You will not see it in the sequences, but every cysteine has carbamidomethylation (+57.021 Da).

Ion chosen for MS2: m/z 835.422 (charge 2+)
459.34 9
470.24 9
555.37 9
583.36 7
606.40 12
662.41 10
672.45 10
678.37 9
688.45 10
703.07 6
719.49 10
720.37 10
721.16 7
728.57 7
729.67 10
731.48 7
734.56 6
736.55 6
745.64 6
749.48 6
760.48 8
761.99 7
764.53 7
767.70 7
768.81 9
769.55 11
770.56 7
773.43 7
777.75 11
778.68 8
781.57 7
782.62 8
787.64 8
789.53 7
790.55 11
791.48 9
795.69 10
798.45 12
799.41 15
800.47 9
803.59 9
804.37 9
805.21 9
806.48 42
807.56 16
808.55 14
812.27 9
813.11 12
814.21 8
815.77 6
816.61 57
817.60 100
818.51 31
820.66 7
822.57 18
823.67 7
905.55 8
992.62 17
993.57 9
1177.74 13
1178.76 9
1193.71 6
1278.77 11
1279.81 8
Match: DP[Oxidation]YTGQSVSLFQALK, probability 0.70; else something else, probability 0.30
Precursor neutral mass: 1668.829 Da
Matched peaks: 806.48: y7, 992.62: y9, 807.56: y7 13C, 1177.74: y11, 606.40: y5, 1278.77: y12, 719.49: y6, 993.57: y9 13C, 1178.76: y11 13C, 678.37: b6, 459.34: y4, 905.55: y8, 1279.81: y12 13C, 789.53: y7-NH3, 1193.71: b11-H2O

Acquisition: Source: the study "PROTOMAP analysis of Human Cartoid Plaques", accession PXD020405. The analysed material came from Homo sapiens. Experimental condition: material: carotid atherosclerotic plaque tissue; clinical group: carotid atherosclerosis; method: SDS-PAGE in-gel tryptic digest, label-free LC-MS/MS; fraction: gel band 1. Protease: trypsin. Fragmentation used: CID. MS2 resolution: low (0.5 m/z tolerance).